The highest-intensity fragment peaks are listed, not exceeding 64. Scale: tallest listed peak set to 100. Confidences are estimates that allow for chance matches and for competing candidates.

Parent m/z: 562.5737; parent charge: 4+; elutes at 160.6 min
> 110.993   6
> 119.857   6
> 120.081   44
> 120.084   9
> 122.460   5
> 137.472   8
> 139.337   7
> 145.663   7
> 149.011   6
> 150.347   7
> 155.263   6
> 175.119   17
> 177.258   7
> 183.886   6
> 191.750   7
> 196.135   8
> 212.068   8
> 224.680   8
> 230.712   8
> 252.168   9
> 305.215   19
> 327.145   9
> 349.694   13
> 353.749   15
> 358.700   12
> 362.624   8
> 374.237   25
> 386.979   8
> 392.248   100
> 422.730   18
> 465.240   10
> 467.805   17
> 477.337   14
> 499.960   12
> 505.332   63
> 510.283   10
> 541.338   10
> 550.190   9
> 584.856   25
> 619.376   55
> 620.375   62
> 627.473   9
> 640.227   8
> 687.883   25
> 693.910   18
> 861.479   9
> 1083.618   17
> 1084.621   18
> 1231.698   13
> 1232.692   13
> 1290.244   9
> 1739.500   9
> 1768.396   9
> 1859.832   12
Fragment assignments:
y1: 175.119
y3++: 353.749
y5++: 467.805
y6++: 541.338
y7++: 584.856
y8++: 620.375
y9++: 693.910
b1: 392.248
b2: 505.332
b3: 619.376
b5: 861.479
a2: 477.337
imm(F): 120.081
cleaved tag: 305.215
Putative peptide: [+304.2071]-SLNNQFASFIDK[+304.2071]VR (99%)
Formula: C89[13C]14H165N23[15N]4O28
Monoisotopic mass: 2246.2668 Da
Share of listed intensity explained: 54%
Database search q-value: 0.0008
Residues the ladder does not order: N4-Q5, I10-D11, K12-V13

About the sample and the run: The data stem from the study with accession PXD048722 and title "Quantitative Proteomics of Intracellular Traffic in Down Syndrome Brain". The sample analysed here came from Mus musculus. Cortex synaptic (Triton-insoluble) fraction; urea/thiourea extraction, barocycler trypsin digestion, TMTpro 16plex labelling, high-pH reversed-phase fractionation with concatenation; nanoLC C18 on Orbitrap Eclipse with FAIMS (CV -45/-60/-75), HCD MS2. Experimental condition: strain: Ts65Dn x B6C3F1 offspring; material: cerebral cortex synaptic fraction; extract: Triton-insoluble synaptic fraction. The digest was prepared with trypsin.